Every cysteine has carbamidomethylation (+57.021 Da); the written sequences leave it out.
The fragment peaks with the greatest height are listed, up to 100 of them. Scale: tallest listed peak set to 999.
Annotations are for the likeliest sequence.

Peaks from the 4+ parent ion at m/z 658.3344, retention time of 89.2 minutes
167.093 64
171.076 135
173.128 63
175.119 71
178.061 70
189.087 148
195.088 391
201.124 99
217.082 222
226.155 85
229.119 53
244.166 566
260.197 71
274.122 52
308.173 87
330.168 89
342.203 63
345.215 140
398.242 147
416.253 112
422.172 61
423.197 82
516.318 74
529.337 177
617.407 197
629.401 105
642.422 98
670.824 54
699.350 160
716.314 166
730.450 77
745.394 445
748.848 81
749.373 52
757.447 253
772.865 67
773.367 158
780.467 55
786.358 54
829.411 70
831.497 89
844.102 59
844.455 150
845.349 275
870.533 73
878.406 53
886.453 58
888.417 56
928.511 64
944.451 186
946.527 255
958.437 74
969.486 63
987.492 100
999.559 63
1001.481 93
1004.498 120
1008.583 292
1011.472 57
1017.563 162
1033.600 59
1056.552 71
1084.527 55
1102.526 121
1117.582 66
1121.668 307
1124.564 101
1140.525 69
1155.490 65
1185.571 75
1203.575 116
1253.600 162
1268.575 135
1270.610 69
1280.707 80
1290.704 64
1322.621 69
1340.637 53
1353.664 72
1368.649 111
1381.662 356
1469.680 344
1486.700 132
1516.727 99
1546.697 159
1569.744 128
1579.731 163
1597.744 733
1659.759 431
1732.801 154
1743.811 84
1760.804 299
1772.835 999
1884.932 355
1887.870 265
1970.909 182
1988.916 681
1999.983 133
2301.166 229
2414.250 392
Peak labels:
- 244.166: y2 +PK
- 345.215: y3 +T
- 416.253: y4 +A
- 529.337: y5 +L
- 642.422: y6 +L
- 757.447: y7 +D
- 870.533: y8 +L
- 1033.600: y9 +Y
- 1290.704: y11 +EQ
- 2301.166: y19
- 2414.250: y20 +L
- 217.082: b2 +TD
- 330.168: b3 +L
- 829.411: b7
- 1102.526: b9 +CL
- 1203.575: b10 +T
- 1340.637: b11 +H
- 670.824: b11^2+
- 1469.680: b12 +E
- 1597.744: b13 +Q
- 1760.804: b14 +Y
- 1988.916: b16 +LD
- 226.155: y2-H2O
- 398.242: y4-H2O
- 1185.571: b10-H2O
- 1322.621: b11-H2O
- 1579.731: b13-H2O
- 1970.909: b16-H2O
- 189.087: a2
- 1569.744: a13
- 1732.801: a14
- 342.203: internal DLI
Rank 1: TDLIDRDCLTHEQYLDLLATPK
Assignment confidence: near certain
Not ruled out: none
Source protein: Uncharacterized protein (g.23425, A0A1B6G8Q9); Residues: 72-93
Likely co-fragmented peptide: GHIDLYPFILK, 2+, precursor 658.37. Ions: b2 195.088, y2 260.197, b3 308.173, y5 617.407, b6 699.350, y6 780.467, y8 1008.583, b9 1056.552, y9 1121.668

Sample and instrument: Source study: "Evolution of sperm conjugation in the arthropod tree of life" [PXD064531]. The digesting enzyme was trypsin. MS used: Orbitrap Fusion Lumos.